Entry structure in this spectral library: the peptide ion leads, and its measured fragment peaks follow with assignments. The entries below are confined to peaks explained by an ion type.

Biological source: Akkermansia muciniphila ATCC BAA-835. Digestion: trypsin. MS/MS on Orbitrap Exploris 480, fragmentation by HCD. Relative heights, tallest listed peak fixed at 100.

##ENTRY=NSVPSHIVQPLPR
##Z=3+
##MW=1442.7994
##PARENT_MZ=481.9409
m/e,RA,Ion
101.071,9,immonium Q
110.071,32,immonium H
174.087,26,a2
175.119,15,y1
184.072,13,b2-H2O
202.082,31,b2
251.151,10,int HI
255.145,16,y2-NH3
272.171,18,y2
283.140,21,b3-H2O
301.150,18,b3
304.140,12,int PSH-H2O
322.151,27,int PSH
385.255,9,y3
435.235,23,int PSHI
465.287,12,y4-NH3
480.293,52,y8 2+
523.808,22,y9 2+
534.304,18,int PSHIV
563.824,9,y10-NH3 2+
572.335,100,y10 2+
593.341,11,y5-NH3
610.367,38,y5
621.871,20,y11 2+
662.363,13,int PSHIVQ
709.435,97,y6
822.520,54,y7
959.576,11,y8
1046.607,12,y9
Conf.: 99%